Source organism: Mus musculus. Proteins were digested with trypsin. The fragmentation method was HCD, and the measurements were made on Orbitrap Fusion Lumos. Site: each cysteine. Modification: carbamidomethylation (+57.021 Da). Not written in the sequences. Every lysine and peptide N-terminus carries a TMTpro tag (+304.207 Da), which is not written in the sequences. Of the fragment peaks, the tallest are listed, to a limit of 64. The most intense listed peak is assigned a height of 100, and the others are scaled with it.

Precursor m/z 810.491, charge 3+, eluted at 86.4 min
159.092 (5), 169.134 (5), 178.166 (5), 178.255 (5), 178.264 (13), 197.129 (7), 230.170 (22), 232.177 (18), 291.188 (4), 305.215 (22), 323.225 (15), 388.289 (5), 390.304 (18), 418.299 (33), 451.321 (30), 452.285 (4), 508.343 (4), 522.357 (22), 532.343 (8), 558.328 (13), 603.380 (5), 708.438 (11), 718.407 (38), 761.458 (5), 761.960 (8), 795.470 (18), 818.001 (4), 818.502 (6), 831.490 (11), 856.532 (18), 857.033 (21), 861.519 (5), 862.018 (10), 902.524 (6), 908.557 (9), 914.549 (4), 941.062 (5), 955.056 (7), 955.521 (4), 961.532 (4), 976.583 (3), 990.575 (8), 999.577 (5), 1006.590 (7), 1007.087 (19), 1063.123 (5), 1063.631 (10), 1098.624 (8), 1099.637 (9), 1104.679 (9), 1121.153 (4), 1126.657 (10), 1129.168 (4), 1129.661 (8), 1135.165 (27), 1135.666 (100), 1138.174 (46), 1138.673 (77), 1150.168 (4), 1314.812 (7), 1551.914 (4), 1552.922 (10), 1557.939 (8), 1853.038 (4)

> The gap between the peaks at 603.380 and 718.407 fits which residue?
Observed 115.027, residue mass 115.027, matched to aspartate (D).

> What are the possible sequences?
INADIAGRPLPVISWAK [0.99]

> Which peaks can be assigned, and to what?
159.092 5 W immonium
169.134 5 unassigned
178.166 5 unassigned
178.255 5 unassigned
178.264 13 unassigned
197.129 7 unassigned
230.170 22 unassigned
232.177 18 unassigned
291.188 4 unassigned
305.215 22 cleaved tag
323.225 15 unassigned
388.289 5 unassigned
390.304 18 a1
418.299 33 b1
451.321 30 y1
452.285 4 unassigned
508.343 4 unassigned
522.357 22 y2
532.343 8 b2
558.328 13 b8++
603.380 5 b3
708.438 11 y3
718.407 38 b4
761.458 5 b12++
761.960 8 b12++ isotope
795.470 18 y4
818.001 4 b13++
818.502 6 b13++ isotope
831.490 11 b5
856.532 18 y13++
857.033 21 y13++ isotope
861.519 5 b14++
862.018 10 b14++ isotope
902.524 6 b6
908.557 9 y5
914.549 4 unassigned
941.062 5 unassigned
955.056 7 unassigned
955.521 4 unassigned
961.532 4 unassigned
976.583 3 unassigned
990.575 8 unassigned
999.577 5 unassigned
1006.590 7 y16++
1007.087 19 unassigned
1063.123 5 unassigned
1063.631 10 unassigned
1098.624 8 b8-NH3
1099.637 9 b8-NH3 isotope
1104.679 9 y7
1121.153 4 unassigned
1126.657 10 unassigned
1129.168 4 unassigned
1129.661 8 unassigned
1135.165 27 unassigned
1135.666 100 unassigned
1138.174 46 unassigned
1138.673 77 unassigned
1150.168 4 unassigned
1314.812 7 y9
1551.914 4 unassigned
1552.922 10 unassigned
1557.939 8 unassigned
1853.038 4 unassigned

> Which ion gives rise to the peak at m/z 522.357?
The ion y2 accounts for m/z 522.357: the last 2 residues (AK), charge 1+.

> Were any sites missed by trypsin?
None present.

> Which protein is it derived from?
Titin (Ttn, A2ASS6), residues 27598 to 27614.